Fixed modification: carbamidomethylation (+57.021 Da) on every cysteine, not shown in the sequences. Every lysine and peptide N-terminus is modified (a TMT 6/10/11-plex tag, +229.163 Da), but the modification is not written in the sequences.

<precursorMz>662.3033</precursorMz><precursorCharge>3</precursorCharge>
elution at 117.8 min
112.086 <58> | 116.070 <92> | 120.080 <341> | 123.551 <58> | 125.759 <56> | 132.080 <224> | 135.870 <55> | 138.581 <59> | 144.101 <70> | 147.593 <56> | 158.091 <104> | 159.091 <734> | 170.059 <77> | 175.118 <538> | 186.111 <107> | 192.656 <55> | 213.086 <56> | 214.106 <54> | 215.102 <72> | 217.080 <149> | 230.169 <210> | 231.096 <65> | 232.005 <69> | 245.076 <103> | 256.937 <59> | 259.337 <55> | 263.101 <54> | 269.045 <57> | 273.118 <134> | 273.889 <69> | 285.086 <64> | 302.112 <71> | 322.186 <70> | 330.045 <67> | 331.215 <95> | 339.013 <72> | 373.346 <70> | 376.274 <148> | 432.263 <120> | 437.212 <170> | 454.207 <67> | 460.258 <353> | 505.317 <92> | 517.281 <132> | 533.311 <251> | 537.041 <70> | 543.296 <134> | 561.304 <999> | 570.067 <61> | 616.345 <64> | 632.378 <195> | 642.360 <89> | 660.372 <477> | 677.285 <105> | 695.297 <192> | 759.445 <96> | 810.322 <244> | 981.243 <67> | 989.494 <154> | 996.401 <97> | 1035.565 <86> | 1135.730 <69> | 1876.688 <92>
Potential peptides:
#1 TETVVDDWDEEFDR, firm, 99%
Formula: C83[13C]4H126N19[15N]O33 | Calculated mass: 1983.8901 Da | Mass error: -1.0 ppm | Intensity explained: 72% | Bond coverage: 10 of 13 | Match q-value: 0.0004 | Protein: Ubiquitin carboxyl-terminal hydrolase 36 (USP36, Q9P275) | Residues: 1065-1078 | Taxon: Homo sapiens | Observed mass: 1983.888 Da | Residues whose order the peaks leave open: F12-D13
Interpreted peaks: [(561.304, "b3"), (159.091, "imm. W"), (175.118, "y1"), (660.372, "b4"), (460.258, "b2"), (120.080, "imm. F"), (533.311, "a3"), (810.322, "y6"), (230.169, "intact tag"), (632.378, "a4"), (695.297, "y5"), (437.212, "y3"), (989.494, "b7"), (217.080, "int DE-CO"), (543.296, "b3-H2O"), (273.118, "y2-NH3"), (432.263, "a2"), (677.285, "y5-H2O"), (158.091, "y1-NH3"), (245.076, "int DE"), (996.401, "y7"), (759.445, "b5"), (331.215, "b1"), (642.360, "b4-H2O"), (215.102, "int VD"), (302.112, "int DW"), (231.096, "int ET"), (112.086, "imm. R-NH3"), (213.086, "int ET-H2O"), (263.101, "int FD")]

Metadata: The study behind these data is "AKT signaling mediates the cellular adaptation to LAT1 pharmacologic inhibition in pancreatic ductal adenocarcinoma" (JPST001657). The sample was taken from Homo sapiens. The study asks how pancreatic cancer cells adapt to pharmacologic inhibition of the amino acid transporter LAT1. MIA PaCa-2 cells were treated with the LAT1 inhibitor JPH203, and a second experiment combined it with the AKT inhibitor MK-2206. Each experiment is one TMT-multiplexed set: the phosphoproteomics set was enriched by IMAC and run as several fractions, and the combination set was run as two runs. Experimental condition: strain: MIA PaCa-2; material: cells. The protease here was trypsin. Instrument | Q Exactive.